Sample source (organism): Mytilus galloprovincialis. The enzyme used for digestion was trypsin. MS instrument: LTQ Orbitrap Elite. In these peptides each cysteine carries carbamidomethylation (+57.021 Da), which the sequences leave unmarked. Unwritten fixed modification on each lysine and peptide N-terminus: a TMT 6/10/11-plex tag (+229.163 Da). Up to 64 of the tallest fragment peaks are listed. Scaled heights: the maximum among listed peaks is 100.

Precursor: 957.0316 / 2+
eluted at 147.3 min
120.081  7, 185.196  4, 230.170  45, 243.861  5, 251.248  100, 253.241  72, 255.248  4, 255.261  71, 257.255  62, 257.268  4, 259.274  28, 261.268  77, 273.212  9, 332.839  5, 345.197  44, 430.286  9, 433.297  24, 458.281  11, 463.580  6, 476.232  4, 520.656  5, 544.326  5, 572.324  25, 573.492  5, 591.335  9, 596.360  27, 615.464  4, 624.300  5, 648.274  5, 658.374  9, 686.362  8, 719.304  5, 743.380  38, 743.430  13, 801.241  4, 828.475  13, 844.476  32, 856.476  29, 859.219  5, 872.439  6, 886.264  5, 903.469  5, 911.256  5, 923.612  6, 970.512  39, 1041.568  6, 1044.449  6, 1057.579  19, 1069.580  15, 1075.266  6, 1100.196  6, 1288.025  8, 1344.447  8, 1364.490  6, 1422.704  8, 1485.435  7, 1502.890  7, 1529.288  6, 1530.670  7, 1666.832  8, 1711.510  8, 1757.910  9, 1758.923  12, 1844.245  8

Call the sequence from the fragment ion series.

Taking the precursor at m/z 957.0316 with its charge of 2+, we get a neutral mass of 1912.049 Da.

From a start of water plus a proton (19.018), the y ions read from the C-terminal end:
y2 433.297: +414.279 = perhaps G + K(+229.16) (order unknown)
y3 596.360: +163.063 = Y
y4 743.430: +147.070 = F
y5 844.476: +101.046 = T
y7 1057.579: +213.103 = perhaps G + R, or N + V (order unknown)
Intact peptide (MH+) less the final y ion: 855.48 = a gap that this step does not resolve

Series: b; read from: N-terminus; start: a proton (1.007):
b1 345.197: +344.190 = D with the terminal +229.16
b2 458.281: +113.084 = L/I
b3 572.324: +114.043 = N
b4 686.362: +114.038 = N
b5 743.380: +57.018 = G
b6 856.476: +113.096 = L/I
b7 970.512: +114.036 = N
b8 1069.580: +99.068 = V

Putting the steps together: DLNNGLNVTFY[414.279 Da]. This is not a full sequence. Each L may be isoleucine.

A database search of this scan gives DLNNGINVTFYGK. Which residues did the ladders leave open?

414.279: GK(+229.16), 414.279 by calculation
Whole peptide: calculated 1912.046 Da, measured 1912.049.

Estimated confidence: 99%
Matched peaks: immonium F at 120.08, tag ion at 230.17, b1 at 345.20, a2 at 430.29, y2 at 433.30, b2 at 458.28, a3 at 544.33, b3 at 572.32, y3 at 596.36, a4 at 658.37, b4 at 686.36, b5 at 743.38, y4 at 743.43, a6 at 828.48, y5 at 844.48, b6 at 856.48, b7 at 970.51, y7 at 1057.58, b8 at 1069.58